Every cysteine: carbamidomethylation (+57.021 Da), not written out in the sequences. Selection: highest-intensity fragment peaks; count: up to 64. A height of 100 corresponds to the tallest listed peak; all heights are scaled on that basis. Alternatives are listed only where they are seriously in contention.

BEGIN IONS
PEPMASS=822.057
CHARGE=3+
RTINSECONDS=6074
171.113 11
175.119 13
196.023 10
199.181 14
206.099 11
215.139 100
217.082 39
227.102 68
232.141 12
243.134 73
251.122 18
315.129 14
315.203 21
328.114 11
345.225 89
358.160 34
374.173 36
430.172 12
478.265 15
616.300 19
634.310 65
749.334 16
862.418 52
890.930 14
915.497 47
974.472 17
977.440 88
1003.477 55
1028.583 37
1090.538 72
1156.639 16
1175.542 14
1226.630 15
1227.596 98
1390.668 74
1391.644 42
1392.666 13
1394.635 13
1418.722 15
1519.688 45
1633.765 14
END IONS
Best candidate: IEDTPEFLEYHLDLDSSDIGR (almost certain, 99%)
Modified residues: none
Molecular formula: C108H162N26O40
Monoisotopic mass: 2463.1442 Da
Matched intensity: 74%
Cleavages seen: 14 of 20
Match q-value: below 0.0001
Neutral mass: 2463.149 Da
Order not fixed by the main ion series: I1-E2, P5-L8, S16-D18
Assigned peaks: y1 (175.119), y2 (232.141), y3 (345.225), y6 (634.310), y7 (749.334), y8 (862.418), y9 (977.440), y10 (1090.538), y11 (1227.596), y12 (1390.668), y13 (1519.688), y17^2 (1003.477), b2 (243.134), b3 (358.160), y6-18 (616.300), a2 (215.139), internal IG (171.113), internal DT (217.082), internal PE (227.102), internal PEF (374.173), internal EYH (430.172)

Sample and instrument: Sample species: Streptococcus mutans serotype C. Experimental condition: material: cytoplasmic membrane; medium: Terleckyj defined medium; genotype: sfp deletion. Digestion of the proteins employed trypsin. Data acquired on Q Exactive HF.